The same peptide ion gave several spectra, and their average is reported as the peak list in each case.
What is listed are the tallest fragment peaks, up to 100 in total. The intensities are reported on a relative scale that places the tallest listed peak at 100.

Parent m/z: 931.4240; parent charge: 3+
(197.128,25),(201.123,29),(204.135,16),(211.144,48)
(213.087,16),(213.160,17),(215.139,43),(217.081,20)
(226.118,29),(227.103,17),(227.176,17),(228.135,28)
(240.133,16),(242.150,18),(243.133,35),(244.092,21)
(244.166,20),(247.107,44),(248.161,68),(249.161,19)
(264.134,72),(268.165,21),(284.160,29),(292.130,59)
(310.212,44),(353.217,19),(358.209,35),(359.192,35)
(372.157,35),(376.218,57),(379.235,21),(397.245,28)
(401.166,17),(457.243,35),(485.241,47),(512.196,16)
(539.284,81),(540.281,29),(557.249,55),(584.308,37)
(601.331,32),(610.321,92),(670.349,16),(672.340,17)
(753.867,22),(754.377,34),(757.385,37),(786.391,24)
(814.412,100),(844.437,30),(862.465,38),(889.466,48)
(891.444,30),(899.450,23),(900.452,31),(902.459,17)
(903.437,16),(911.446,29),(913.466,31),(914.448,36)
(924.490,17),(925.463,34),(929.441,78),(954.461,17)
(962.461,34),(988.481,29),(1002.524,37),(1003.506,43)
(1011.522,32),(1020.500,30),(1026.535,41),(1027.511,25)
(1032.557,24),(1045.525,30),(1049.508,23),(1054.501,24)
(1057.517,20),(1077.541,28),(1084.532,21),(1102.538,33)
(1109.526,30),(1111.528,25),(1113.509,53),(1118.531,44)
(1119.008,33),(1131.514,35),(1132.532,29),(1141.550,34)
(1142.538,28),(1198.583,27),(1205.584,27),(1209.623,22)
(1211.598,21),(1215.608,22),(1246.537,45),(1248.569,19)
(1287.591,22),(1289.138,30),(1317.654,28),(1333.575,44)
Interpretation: QYPIVSIEDGLDESDW[Oxidation]DGFAYQTK
How sure: almost certain
Next best: n/a
Modified residues: oxidation on W16
Theoretical neutral mass: 2791.2501 Da
Protein match: Enolase (eno, P0A6P9)
Position in protein: 283-306
Peak annotations: 248.16 (y_2 +TK) | 376.22 (y_3 +Q) | 539.28 (y_4 +Y) | 610.32 (y_5 +A) | 757.39 (y_6 +F) | 814.41 (y_7 +G) | 929.44 (y_8 +D) | 1131.51 (y_9 +W[Oxidation]) | 1246.54 (y_10 +D) | 1333.58 (y_11 +S) | 292.13 (b_2 +QY) | 601.33 (b_5 +PIV) | 1045.53 (b_9) | 1102.54 (b_10 +G) | 1215.61 (b_11 +L) | 358.21 (y_3-H2O) | 359.19 (y_3-NH3) | 1113.51 (y_9-H2O) | 557.25 (y_9-H2O 2+) | 372.16 (b_3-NH3) | 485.24 (b_4-NH3) | 584.31 (b_5-NH3) | 670.35 (b_6-H2O) | 913.47 (b_8-NH3) | 1027.51 (b_9-H2O) | 1084.53 (b_10-H2O) | 1198.58 (b_11-NH3) | 264.13 (a_2) | 201.12 (internal SI) | 211.14 (internal PI) | 213.16 (internal IV) | 215.14 (internal IE-CO) | 217.08 (internal ES) | 243.13 (internal IE) | 310.21 (internal PIV) | 397.25 (internal PIVS) | 401.17 (internal DGLD) | 249.16 (y_2 isotope) | 540.28 (y_4 isotope) | 1132.53 (y_9 isotope)

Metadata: The analysed material came from Escherichia coli. MS/MS fragmentation: HCD.